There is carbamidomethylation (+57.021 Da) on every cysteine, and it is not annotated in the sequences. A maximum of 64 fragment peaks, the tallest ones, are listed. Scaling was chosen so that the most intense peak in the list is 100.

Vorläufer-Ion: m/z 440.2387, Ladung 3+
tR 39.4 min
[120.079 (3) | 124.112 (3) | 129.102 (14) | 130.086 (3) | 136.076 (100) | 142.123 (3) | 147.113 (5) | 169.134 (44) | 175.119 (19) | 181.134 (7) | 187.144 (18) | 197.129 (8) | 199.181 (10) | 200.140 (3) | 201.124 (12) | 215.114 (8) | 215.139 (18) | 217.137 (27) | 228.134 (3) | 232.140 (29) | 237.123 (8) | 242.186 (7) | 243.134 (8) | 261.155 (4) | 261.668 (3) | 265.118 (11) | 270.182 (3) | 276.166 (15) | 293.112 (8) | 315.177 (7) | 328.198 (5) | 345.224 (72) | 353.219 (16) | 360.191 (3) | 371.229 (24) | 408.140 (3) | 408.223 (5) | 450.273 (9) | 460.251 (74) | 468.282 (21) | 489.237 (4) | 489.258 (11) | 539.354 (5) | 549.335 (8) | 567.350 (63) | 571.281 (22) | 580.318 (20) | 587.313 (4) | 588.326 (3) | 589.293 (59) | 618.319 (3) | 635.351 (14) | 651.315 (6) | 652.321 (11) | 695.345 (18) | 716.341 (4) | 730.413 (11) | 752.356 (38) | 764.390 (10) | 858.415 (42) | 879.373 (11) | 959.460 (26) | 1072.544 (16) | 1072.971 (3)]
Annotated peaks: 175.119 y1; 232.140 y2; 345.224 y3; 460.251 y4; 589.293 y5; 752.356 y6; 242.186 b2; 371.229 b3; 468.282 b4; 567.350 b5; 730.413 b6; 215.114 y2-NH3; 328.198 y3-NH3; 571.281 y5-H2O; 353.219 b3-H2O; 450.273 b4-H2O; 549.335 b5-H2O; 539.354 a5; 169.134 PV-CO internal; 197.129 PV internal; 215.139 LE-CO internal; 243.134 LE internal; 265.118 YE-CO internal; 293.112 YE internal; 360.191 PVY internal; 408.140 YED internal; 489.237 EPVY internal; 136.076 imm. Y
Assignment: KLEPVYEDLGR
Conf.: high, 99%
Other contenders: none close
Theoretical neutral mass: 1317.6929 Da | Precursor mass error: +1.1 ppm | Cleavages seen: 9 of 10 | Source protein: Protein disulfide-isomerase (PF3D7_0827900, C0H4Y6) | Location: 389-399 | Measured neutral mass: 1317.694 Da
Looks chimeric with: LMLTYDYNKR (3+), giving 580.318 y4; 695.345 y5; 858.415 y6; 959.460 y7; 1072.544 y8

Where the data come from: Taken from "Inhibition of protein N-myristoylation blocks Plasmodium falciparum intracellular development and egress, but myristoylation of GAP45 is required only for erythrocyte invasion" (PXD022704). organism=Plasmodium falciparum 3D7. Saponin-lysed parasites; YnMyr-labelled proteins clicked to AzTB biotin, neutravidin-enriched, reduced, alkylated, on-bead trypsin digested, StageTip desalted; nanoLC C18 50 cm, Q Exactive DDA HCD, label-free quantification. Conditions of this sample: strain: 3D7; material: schizont-stage parasites (saponin-lysed infected erythrocytes); treatment: vehicle (DMSO); time: 11 hours labelling, 34 to 45 hours post-invasion; medium: RPMI 1640 with Albumax II; extract: YnMyr-labelled proteins, neutravidin enriched. The protease here was trypsin. MS used: Q Exactive.